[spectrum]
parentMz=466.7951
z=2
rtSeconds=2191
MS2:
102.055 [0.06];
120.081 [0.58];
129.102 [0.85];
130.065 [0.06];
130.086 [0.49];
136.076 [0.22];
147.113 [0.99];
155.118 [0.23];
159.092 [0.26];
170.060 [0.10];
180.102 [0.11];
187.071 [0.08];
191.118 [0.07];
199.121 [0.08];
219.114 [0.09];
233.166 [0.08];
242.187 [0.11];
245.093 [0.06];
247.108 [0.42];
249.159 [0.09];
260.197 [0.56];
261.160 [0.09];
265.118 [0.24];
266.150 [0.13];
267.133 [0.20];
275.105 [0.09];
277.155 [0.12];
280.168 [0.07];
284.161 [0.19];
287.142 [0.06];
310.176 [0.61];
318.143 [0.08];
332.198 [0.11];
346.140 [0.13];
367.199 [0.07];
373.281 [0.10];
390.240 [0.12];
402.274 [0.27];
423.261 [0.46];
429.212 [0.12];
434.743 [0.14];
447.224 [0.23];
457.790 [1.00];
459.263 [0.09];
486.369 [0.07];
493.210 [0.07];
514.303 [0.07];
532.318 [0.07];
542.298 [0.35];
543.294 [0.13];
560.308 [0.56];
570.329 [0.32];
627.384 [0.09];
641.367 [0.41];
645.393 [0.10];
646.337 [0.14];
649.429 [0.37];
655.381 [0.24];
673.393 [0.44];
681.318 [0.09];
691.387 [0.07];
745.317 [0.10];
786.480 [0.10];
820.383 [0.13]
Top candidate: (+26.02)-KELYLLK
Confidence: 60%
Alternatives: (+26.02)-KEYLLLK, 30%
The peaks leave doubt about the order of one residue pair.
Precursor neutral mass: 931.576 Da
Fragment ions (best match): 102.055 -> Imm-E; 129.102 -> y1-H2O; 130.086 -> y1-NH3; 136.076 -> Imm-Y; 147.113 -> y1; 155.118 -> b1; 242.187 -> y2-H2O; 249.159 -> internal-LY-CO; 260.197 -> y2; 266.150 -> b2-H2O; 267.133 -> b2-NH3; 277.155 -> internal-LY; 284.161 -> b2; 373.281 -> y3; 390.240 -> internal-LYL; 457.790 -> prec-H2O++; 542.298 -> b4-H2O; 560.308 -> b4; 645.393 -> a5; 649.429 -> y5; 655.381 -> b5-H2O; 673.393 -> b5; 786.480 -> b6

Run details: Acquisition details: instrument Orbitrap Fusion ETD, fragmentation HCD. No biological sample was used; the peptides were synthesised.